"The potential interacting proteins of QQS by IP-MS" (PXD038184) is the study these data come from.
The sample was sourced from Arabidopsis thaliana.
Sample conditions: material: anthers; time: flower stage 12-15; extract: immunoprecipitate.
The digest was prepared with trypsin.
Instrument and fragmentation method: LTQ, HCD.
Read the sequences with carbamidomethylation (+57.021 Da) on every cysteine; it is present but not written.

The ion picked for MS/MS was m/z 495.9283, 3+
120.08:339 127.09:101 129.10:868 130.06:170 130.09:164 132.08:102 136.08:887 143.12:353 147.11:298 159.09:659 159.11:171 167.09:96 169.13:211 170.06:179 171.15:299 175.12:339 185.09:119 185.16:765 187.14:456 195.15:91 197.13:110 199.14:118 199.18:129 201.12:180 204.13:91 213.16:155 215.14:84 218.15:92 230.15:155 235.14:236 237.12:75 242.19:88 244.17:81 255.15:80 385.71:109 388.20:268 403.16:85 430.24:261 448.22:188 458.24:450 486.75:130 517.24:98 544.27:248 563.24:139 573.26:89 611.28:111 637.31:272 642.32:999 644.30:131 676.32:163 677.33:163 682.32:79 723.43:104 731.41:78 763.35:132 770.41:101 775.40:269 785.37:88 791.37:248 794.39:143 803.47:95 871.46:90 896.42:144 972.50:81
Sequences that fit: {"LVWDTTKPDGTPR": 0.99}
PTMs: none
Molecular formula: C66H104N18O21
Calculated monoisotopic mass: 1484.7623 Da
Precursor mass error: +0.5 ppm
Share of listed intensity explained: 32%
Cleavages seen: 8 of 12
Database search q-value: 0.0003
Order not shown by the fragments: L1-V2, P8-D9, G10-P12
Ions assigned: 175.12 = y1 | 430.24 = y4 | 642.32 = y6 | 770.41 = y7 | 385.71 = y7(2+) | 871.46 = y8 | 972.50 = y9 | 486.75 = y9(2+) | 544.27 = y10(2+) | 637.31 = y11(2+) | 213.16 = b2 | 255.15 = y2-NH3 | 195.15 = b2-H2O | 185.16 = a2 | 403.16 = internal WDT | 159.09 = immonium W